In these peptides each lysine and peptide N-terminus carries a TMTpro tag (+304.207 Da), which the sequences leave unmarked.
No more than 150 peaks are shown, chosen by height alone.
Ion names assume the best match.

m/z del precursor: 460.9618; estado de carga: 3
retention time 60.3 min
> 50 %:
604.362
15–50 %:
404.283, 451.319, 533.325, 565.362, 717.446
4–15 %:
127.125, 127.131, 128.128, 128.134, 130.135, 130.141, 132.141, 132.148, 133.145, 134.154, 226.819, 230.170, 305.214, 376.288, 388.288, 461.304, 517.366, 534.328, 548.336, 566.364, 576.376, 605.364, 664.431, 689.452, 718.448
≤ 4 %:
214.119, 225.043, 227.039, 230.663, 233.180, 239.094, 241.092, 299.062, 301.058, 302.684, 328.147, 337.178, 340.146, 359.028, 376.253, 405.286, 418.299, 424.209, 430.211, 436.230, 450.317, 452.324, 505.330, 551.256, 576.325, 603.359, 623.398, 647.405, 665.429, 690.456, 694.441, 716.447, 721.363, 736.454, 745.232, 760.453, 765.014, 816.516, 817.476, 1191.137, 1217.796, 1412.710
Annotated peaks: 451.319 (y1); 565.362 (y2); 664.431 (y3); 404.283 (b1); 533.325 (b2); 604.362 (b3); 717.446 (b4); 816.516 (b5); 548.336 (y2-NH3); 647.405 (y3-NH3); 376.288 (a1); 505.330 (a2); 689.452 (a4); 214.119 (int. VN); 305.214 (intact tag); 127.125 (tag reporter); 127.131 (tag reporter); 128.128 (tag reporter); 128.134 (tag reporter); 130.135 (tag reporter); 130.141 (tag reporter); 132.141 (tag reporter); 132.148 (tag reporter); 133.145 (tag reporter); 134.154 (tag reporter); 405.286 (b1 isotope); 452.324 (y1 isotope); 534.328 (b2 isotope); 566.364 (y2 isotope); 605.364 (b3 isotope); 665.429 (y3 isotope); 690.456 (a4 isotope); 718.448 (b4 isotope)
Leading candidate: VEAIVNK
Confidence in the match: 99%
Other contenders: -
PTMs: only the fixed ones
Error: +0.2 ppm
Matched intensity: 82%
Bonds covered: 6 of 6
Protein match: Pmm protein (pmm, Q6MRQ8)

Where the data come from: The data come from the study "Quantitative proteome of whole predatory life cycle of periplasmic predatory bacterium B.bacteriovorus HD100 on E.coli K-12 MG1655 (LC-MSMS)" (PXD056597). Organism of origin: Bdellovibrio bacteriovorus HD100. Recorded for this sample: strain: HD100 and K-12 MG1655; material: cell pellet; genotype: wild type; medium: Ca/HEPES buffer. The protease used was trypsin. Which instrument? Orbitrap Fusion Lumos.